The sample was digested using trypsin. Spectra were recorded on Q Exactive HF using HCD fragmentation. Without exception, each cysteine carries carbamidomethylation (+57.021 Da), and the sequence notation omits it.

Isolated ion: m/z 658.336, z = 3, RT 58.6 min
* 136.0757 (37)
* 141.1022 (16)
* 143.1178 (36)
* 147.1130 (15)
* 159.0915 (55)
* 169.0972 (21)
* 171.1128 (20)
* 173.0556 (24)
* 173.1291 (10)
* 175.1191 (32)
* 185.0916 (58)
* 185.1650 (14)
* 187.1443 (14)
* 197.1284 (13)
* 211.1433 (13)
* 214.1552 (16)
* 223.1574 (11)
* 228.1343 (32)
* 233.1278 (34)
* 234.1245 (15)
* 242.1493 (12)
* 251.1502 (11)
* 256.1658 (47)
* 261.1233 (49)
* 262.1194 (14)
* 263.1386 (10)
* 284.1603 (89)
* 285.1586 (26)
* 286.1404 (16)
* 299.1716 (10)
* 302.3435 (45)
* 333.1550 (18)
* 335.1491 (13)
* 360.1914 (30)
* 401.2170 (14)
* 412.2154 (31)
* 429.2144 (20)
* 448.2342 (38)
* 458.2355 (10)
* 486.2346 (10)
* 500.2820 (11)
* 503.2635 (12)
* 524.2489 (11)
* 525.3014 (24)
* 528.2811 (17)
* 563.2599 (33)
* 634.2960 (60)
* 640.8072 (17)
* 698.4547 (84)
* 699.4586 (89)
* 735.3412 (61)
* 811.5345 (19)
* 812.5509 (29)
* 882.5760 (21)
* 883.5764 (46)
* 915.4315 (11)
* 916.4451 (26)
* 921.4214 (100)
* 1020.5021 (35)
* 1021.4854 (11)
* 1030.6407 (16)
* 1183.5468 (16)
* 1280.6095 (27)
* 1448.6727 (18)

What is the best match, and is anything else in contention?
(ac)-AAVQLPAPYVWTADICR [near certain]

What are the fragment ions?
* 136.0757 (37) [Imm-Y]
* 141.1022 (16) [internal PA-CO]
* 143.1178 (36) [internal AV-CO]
* 147.1130 (15) [?]
* 159.0915 (55) [Imm-W]
* 169.0972 (21) [internal PA]
* 171.1128 (20) [internal AV]
* 173.0556 (24) [?]
* 173.1291 (10) [?]
* 175.1191 (32) [y1]
* 185.0916 (58) [b2]
* 185.1650 (14) [?]
* 187.1443 (14) [?]
* 197.1284 (13) [?]
* 211.1433 (13) [internal LP]
* 214.1552 (16) [internal QL-CO]
* 223.1574 (11) [?]
* 228.1343 (32) [internal VQ]
* 233.1278 (34) [internal PY-CO]
* 234.1245 (15) [?]
* 242.1493 (12) [internal QL]
* 251.1502 (11) [?]
* 256.1658 (47) [a3]
* 261.1233 (49) [internal PY]
* 262.1194 (14) [?]
* 263.1386 (10) [internal YV]
* 284.1603 (89) [b3]
* 285.1586 (26) [?]
* 286.1404 (16) [?]
* 299.1716 (10) [internal AVQ]
* 302.3435 (45) [?]
* 333.1550 (18) [?]
* 335.1491 (13) [y2]
* 360.1914 (30) [internal PYV]
* 401.2170 (14) [?]
* 412.2154 (31) [b4]
* 429.2144 (20) [internal PAPY]
* 448.2342 (38) [y3]
* 458.2355 (10) [internal VWTA]
* 486.2346 (10) [?]
* 500.2820 (11) [?]
* 503.2635 (12) [?]
* 524.2489 (11) [?]
* 525.3014 (24) [b5]
* 528.2811 (17) [internal PAPYV]
* 563.2599 (33) [y4]
* 634.2960 (60) [y5]
* 640.8072 (17) [y10 2+]
* 698.4547 (84) [?]
* 699.4586 (89) [?]
* 735.3412 (61) [y6]
* 811.5345 (19) [?]
* 812.5509 (29) [?]
* 882.5760 (21) [?]
* 883.5764 (46) [?]
* 915.4315 (11) [?]
* 916.4451 (26) [?]
* 921.4214 (100) [y7]
* 1020.5021 (35) [y8]
* 1021.4854 (11) [?]
* 1030.6407 (16) [?]
* 1183.5468 (16) [y9]
* 1280.6095 (27) [y10]
* 1448.6727 (18) [?]

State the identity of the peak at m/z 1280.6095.
That's y10 at m/z 1280.6095, in other words the last 10 residues (PYVWTADICR), charge 1+.

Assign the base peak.
m/z 921.4214 = y7; the last 7 residues (WTADICR), charge 1+.

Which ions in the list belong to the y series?
y1, y2, y3, y4, y5, y6, y7, y8, y9 and y10.